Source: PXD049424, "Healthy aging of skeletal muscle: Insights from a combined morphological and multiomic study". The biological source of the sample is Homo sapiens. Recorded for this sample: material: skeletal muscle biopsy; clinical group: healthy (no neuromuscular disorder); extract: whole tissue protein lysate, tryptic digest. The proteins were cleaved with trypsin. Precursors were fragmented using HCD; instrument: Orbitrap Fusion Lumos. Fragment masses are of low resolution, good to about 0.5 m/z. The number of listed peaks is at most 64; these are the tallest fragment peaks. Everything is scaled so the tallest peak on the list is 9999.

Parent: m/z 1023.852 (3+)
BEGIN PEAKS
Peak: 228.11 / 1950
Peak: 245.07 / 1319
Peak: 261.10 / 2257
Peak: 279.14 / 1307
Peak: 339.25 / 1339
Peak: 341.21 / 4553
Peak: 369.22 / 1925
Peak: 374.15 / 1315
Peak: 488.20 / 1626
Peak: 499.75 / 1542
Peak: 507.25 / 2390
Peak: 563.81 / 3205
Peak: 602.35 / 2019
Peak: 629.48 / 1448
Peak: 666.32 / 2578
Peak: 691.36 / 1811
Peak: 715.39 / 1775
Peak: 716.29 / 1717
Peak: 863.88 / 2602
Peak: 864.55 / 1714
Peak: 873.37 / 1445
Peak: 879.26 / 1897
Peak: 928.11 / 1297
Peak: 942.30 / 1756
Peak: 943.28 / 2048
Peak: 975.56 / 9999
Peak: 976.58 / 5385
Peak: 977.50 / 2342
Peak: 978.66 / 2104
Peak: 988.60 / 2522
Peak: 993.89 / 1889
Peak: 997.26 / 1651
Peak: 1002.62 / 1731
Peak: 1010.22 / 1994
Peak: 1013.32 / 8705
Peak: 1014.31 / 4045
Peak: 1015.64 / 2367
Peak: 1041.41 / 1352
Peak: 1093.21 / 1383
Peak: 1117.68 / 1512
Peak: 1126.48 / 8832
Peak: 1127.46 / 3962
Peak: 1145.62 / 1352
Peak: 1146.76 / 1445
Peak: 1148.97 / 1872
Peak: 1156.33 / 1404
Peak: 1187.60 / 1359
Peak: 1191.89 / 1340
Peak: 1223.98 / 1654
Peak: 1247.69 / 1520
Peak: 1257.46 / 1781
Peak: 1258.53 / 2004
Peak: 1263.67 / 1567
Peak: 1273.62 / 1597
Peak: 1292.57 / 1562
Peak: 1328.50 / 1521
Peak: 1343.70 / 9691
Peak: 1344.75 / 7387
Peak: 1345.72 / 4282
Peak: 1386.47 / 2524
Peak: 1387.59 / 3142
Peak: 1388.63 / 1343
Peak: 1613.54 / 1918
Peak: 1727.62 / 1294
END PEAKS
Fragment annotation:
261.10 → y2
374.15 → y3
666.32 → y5
975.56 → y8
488.20 → y8(2+)
1145.62 → y10
1343.70 → y12
279.14 → b2
942.30 → b8
1013.32 → b9
507.25 → b9(2+)
1126.48 → b10
563.81 → b10(2+)
1257.46 → b11
629.48 → b11(2+)
1386.47 → b12
1613.54 → b14
863.88 → b15(2+)
976.58 → y8 M+1
1014.31 → b9 M+1
1127.46 → b10 M+1
1344.75 → y12 M+1
Interpretation: [Formyl]-HLEGM[Oxidation]SDQAIMELNLPTGIPIVYELNK
Posterior probability: 0.60